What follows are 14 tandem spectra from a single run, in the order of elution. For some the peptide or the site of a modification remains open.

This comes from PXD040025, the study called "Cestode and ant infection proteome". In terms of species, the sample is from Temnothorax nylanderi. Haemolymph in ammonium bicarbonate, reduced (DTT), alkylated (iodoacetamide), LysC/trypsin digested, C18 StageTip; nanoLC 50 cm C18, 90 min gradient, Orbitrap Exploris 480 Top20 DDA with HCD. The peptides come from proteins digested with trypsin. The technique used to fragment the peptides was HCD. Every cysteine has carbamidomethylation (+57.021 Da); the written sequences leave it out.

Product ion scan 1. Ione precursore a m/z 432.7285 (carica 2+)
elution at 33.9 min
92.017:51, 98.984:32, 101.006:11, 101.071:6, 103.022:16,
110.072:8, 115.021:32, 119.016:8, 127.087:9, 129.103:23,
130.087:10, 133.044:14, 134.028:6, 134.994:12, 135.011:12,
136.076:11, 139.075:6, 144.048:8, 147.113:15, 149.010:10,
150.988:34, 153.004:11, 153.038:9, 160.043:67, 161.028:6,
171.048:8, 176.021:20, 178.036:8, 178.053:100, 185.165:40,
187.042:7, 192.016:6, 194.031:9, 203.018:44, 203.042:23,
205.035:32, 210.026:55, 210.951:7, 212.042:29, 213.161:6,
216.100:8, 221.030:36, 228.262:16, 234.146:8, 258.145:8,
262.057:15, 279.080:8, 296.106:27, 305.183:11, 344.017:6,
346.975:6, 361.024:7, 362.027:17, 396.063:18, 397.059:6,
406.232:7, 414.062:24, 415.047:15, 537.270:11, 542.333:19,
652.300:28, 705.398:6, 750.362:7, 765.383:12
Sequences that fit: {"VIDMTSAK": "good"}
Peak annotations:
ion	m/z
a(2)	185.165
y(6)	652.300
y(1)-18	129.103
y(1)	147.113
y(7)	765.383
y(5)	537.270
y(3)	305.183
y(1)-17	130.087
y(4)	406.232
b(2)	213.161

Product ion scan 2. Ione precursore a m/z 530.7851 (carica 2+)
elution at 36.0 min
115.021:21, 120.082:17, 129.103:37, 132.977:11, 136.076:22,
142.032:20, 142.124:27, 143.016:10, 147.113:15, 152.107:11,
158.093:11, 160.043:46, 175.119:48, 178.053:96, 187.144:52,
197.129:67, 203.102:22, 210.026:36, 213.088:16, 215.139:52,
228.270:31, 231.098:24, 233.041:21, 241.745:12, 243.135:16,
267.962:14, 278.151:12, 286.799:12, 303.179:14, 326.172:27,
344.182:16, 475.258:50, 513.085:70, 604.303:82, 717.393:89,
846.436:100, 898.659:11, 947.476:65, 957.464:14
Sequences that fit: {"LTELETAQR": "firm"}
Peak annotations:
ion	m/z
y(7)	846.436
y(6)	717.393
y(5)	604.303
b(2)-18	197.129
y(8)	947.476
a(2)	187.144
b(2)	215.139
y(4)	475.258
y(1)	175.119
b(3)-18	326.172
internal TE	231.098
internal TE-28	203.102
internal TE-18	213.088
b(3)	344.182
internal EL	243.135
y(2)	303.179
y(1)-17	158.093

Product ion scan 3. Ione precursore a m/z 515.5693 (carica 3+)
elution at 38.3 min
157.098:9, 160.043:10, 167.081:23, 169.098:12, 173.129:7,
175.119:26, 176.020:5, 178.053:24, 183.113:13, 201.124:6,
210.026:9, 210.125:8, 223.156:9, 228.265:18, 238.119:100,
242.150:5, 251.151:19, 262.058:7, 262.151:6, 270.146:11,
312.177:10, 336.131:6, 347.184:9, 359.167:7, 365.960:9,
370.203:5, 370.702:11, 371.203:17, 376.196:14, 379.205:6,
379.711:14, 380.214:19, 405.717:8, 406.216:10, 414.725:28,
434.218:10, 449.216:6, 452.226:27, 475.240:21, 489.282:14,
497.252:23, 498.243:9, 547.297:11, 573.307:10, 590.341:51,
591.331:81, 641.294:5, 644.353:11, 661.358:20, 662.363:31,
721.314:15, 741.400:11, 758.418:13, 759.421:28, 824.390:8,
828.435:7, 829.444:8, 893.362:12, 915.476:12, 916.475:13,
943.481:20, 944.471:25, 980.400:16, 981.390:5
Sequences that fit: {"HLNSLSGDMDYHR": "firm"}
Peak annotations:
ion	m/z
b(4)	452.226
y(1)	175.119
y(3)	475.240
b(2)	251.151
y(8)	980.400
y(5)	721.314
y(7)	893.362
b(5)-18	547.297
b(4)-18	434.218
y(2)	312.177
a(2)	223.156
b(3)-18	347.184
b(8)	824.390

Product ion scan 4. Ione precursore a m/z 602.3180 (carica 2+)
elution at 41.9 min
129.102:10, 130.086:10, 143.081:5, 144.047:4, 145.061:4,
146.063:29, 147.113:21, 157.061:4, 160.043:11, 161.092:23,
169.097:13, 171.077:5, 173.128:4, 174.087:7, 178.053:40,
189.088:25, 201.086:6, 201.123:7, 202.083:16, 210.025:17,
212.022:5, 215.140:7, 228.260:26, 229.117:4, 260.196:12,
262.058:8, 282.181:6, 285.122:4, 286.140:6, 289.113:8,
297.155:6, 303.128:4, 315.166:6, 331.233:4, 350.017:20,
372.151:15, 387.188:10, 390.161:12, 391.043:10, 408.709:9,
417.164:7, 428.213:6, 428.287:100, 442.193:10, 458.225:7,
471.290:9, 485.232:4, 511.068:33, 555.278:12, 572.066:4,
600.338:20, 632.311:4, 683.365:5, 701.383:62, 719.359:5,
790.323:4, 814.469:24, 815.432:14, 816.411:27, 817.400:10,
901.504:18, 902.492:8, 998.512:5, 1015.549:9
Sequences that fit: {"TSNSLTGDPAIK": "firm"}
Peak annotations:
ion	m/z
y(4)	428.287
y(7)	701.383
b(2)	189.088
y(8)	814.469
a(2)	161.092
y(1)	147.113
y(6)	600.338
y(9)	901.504
internal SN	202.083
b(4)-18	372.151
internal PA	169.097
y(2)	260.196
b(4)	390.161
y(1)-17	130.086
y(1)-18	129.102
internal LTGD	387.188
y(10)	1015.549
internal SNS	289.113
internal SN-28	174.087
internal SL	201.123
internal LT	215.140
internal PAI	282.181
internal NSL	315.166
internal NSL-18	297.155
y(10)-17	998.512
y(7)-18	683.365
b(2)-18	171.077
b(3)-18	285.122
b(3)	303.128
y(3)	331.233
b(5)-18	485.232
internal SL-28	173.128

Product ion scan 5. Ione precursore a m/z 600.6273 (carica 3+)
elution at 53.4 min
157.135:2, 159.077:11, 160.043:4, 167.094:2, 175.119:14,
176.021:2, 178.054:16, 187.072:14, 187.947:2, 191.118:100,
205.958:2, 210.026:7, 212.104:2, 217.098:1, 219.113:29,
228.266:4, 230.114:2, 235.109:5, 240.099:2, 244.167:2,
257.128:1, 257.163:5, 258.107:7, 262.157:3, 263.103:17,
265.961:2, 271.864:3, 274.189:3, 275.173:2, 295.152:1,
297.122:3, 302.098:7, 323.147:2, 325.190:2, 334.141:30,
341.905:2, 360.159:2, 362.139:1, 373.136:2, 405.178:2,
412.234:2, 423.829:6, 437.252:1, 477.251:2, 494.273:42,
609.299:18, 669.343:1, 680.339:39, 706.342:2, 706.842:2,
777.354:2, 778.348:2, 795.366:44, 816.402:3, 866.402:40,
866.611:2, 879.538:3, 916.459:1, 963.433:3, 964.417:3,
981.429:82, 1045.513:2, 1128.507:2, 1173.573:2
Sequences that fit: {"ADALQQGATQFEQHAGK": "good"}
Peak annotations:
ion	m/z
b(6)-18	609.299
b(2)	187.072
a(2)	159.077
b(3)	258.107
y(3)-18	257.163
y(7)	816.402
a(3)	230.114
b(3)-18	240.099
y(3)	275.173
y(4)	412.234
y(13)-17^2	706.842
y(11)	1173.573
y(13)-18^2	706.342
y(9)	1045.513
y(6)	669.343

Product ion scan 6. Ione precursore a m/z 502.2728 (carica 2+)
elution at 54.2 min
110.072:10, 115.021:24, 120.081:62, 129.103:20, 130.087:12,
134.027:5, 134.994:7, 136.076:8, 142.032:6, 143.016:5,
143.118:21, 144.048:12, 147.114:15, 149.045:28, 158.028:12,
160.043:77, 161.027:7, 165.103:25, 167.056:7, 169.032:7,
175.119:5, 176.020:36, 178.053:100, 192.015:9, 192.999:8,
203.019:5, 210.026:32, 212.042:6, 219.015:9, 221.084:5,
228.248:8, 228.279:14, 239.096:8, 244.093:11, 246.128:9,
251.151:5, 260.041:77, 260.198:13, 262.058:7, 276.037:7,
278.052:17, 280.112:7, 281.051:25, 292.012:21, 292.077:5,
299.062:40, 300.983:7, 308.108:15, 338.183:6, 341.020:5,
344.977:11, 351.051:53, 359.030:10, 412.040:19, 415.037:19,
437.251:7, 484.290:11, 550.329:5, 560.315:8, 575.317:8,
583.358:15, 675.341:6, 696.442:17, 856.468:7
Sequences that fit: {"FCIVSHLK": "firm"}
Peak annotations:
ion	m/z
imm. F	120.081
y(1)-18	129.103
y(6)	696.442
y(5)	583.358
y(1)	147.114
b(2)	308.108
y(2)	260.198
y(1)-17	130.087
y(4)	484.290
imm. H	110.072
y(7)	856.468
a(2)	280.112

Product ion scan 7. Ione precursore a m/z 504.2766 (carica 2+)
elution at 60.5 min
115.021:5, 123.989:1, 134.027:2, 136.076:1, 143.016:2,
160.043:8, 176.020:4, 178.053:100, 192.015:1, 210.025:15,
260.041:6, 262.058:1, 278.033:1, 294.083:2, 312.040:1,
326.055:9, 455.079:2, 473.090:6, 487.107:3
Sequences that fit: {"VYDELLAGK": "tentative"}
Peak annotations:
ion	m/z
imm. Y	136.076

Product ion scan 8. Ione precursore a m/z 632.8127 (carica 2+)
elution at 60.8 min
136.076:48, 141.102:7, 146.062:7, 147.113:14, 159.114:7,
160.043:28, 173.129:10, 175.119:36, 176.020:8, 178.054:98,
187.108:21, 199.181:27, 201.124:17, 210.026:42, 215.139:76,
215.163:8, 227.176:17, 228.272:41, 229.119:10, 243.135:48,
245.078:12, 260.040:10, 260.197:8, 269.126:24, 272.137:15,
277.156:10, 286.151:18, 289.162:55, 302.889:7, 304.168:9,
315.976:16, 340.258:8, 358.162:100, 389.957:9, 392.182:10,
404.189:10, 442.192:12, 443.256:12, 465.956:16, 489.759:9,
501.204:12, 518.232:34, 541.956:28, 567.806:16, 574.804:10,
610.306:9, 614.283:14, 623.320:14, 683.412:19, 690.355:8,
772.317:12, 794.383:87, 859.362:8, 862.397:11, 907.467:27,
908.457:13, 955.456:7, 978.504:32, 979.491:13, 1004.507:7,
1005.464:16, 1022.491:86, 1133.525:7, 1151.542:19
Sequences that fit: {"LEDLYLNDNR": "firm"}
Peak annotations:
ion	m/z
b(3)	358.162
y(6)	794.383
y(8)	1022.491
a(2)	215.139
y(2)	289.162
imm. Y	136.076
b(2)	243.135
y(1)	175.119
y(4)	518.232
y(7)	907.467
y(9)	1151.542
internal DL-28	201.124
y(8)-17	1005.464
y(2)-17	272.137
y(5)-17	614.283
y(4)-17	501.204
internal ED	245.078
internal LY	277.156
internal DLY	392.182
internal DL	229.119
y(3)	404.189
y(9)-18	1133.525

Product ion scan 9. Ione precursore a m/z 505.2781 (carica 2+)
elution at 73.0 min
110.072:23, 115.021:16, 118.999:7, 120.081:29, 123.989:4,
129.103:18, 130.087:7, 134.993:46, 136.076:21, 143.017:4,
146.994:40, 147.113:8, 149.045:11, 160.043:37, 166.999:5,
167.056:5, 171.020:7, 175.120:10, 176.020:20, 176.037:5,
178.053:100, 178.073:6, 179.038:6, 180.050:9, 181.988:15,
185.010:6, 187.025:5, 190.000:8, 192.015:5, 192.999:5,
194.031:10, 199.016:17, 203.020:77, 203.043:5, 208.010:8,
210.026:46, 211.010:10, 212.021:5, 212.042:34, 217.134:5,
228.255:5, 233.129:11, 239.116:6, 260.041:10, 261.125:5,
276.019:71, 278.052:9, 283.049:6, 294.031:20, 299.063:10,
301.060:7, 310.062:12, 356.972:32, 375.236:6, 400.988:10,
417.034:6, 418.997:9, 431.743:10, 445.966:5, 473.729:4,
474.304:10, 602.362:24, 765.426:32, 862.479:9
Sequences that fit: {"FPYQVSLR": "firm"}
Peak annotations:
ion	m/z
y(6)	765.426
imm. F	120.081
y(5)	602.362
imm. Y	136.076
y(4)	474.304
y(7)^2	431.743
y(1)	175.120
y(7)	862.479
y(3)	375.236
a(2)	217.134

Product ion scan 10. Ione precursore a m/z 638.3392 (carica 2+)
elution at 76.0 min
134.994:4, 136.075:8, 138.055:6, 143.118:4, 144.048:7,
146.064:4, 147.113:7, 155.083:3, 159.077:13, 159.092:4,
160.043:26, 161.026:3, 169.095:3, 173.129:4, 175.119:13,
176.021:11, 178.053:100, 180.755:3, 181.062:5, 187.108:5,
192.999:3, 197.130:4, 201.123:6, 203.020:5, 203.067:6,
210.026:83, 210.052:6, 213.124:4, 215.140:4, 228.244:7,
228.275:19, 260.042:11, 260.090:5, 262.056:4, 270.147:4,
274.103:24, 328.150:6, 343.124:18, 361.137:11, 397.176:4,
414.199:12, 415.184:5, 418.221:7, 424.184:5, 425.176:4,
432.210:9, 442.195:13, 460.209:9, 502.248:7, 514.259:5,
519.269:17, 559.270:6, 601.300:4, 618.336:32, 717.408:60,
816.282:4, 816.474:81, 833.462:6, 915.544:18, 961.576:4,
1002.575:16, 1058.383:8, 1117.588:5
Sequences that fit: {"TGDSVVVVTGWR": "firm"}
Peak annotations:
ion	m/z
y(7)	816.474
y(6)	717.408
y(5)	618.336
b(3)	274.103
b(4)-18	343.124
y(8)	915.544
y(4)	519.269
y(9)	1002.575
b(2)	159.077
b(5)-18	442.195
y(1)	175.119
b(4)	361.137
b(5)	460.209
a(5)	432.210
y(4)-17	502.248
y(3)	418.221
b(6)	559.270
internal DS	203.067
internal VT	201.123
internal GDS	260.090
internal SV	187.108
imm. W	159.092
internal VT-28	173.129

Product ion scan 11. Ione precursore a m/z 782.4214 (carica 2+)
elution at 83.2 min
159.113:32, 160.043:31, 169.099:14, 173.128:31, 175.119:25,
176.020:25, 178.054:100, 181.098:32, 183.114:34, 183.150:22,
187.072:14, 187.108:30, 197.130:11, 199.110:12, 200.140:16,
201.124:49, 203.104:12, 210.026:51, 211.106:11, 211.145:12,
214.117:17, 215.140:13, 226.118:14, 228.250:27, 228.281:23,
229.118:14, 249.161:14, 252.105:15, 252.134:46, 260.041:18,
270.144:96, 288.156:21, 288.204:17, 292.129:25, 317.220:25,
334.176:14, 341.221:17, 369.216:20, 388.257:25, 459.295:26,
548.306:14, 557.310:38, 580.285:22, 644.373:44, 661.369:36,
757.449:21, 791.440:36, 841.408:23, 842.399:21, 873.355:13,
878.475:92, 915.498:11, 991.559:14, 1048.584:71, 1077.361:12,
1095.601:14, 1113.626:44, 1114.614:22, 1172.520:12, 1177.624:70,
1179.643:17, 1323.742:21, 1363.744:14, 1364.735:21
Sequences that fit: {"VTSVEGLSFGQAAGLK": "firm"}
Peak annotations:
ion	m/z
b(3)-18	270.144
y(9)	878.475
y(11)	1048.584
y(12)	1177.624
b(2)	201.124
y(7)	644.373
y(8)	791.440
b(2)-18	183.114
a(2)	173.128
y(5)	459.295
internal SFG	292.129
y(4)	388.257
y(3)	317.220
b(3)	288.156
b(4)-18	369.216
y(10)	991.559

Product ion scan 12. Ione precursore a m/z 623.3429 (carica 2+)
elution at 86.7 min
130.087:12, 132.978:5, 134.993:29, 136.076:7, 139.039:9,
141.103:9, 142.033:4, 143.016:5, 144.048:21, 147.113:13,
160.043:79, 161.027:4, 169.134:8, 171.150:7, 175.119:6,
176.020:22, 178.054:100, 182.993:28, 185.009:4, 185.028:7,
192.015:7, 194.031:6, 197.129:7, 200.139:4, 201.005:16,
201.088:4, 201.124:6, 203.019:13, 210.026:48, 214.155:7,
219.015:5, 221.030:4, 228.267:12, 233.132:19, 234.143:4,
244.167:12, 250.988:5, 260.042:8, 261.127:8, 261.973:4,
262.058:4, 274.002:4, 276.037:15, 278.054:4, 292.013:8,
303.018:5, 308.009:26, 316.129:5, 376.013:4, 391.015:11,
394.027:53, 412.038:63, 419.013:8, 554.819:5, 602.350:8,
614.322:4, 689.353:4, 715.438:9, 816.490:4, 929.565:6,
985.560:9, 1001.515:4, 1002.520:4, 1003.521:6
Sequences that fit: {"M(ox)IGPLIEELSK": "good"}
Peak annotations:
ion	m/z
a(2)	233.132
y(1)	147.113
y(1)-17	130.087
y(9)	985.560
b(2)	261.127
b(2)-64	197.129
y(2)	234.143

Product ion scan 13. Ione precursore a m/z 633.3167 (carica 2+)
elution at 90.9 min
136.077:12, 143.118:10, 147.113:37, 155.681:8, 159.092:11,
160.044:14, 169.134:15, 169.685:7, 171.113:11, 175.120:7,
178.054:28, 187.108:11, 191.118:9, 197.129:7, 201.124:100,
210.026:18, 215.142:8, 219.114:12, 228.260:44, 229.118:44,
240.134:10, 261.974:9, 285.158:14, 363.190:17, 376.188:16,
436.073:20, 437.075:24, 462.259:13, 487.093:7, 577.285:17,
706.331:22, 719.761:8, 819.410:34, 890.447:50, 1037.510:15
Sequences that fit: {"DLFALEDVSEK": "firm"}
Peak annotations:
ion	m/z
a(2)	201.124
y(8)	890.447
b(2)	229.118
y(1)	147.113
y(7)	819.410
y(6)	706.331
y(5)	577.285
y(3)	363.190
b(3)	376.188
y(9)	1037.510
y(4)	462.259
internal FA	219.114
internal VS	187.108
internal FA-28	191.118

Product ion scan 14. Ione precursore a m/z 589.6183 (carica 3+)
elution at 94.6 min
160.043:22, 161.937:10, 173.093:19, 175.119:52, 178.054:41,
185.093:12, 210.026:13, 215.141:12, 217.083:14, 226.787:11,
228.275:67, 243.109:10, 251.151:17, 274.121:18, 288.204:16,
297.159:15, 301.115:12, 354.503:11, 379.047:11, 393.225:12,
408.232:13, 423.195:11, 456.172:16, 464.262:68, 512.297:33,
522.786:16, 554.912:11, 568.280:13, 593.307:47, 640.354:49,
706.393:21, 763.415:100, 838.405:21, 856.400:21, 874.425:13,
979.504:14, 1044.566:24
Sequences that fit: {"TAGENIADTMGLEAAFR": "good"}
Peak annotations:
ion	m/z
y(7)	763.415
y(4)	464.262
y(1)	175.119
y(5)	593.307
y(6)	706.393
b(2)	173.093
b(5)-17	456.172
y(5)^2	297.159
internal DT	217.083
b(6)-18	568.280
y(3)	393.225
internal GEN	301.115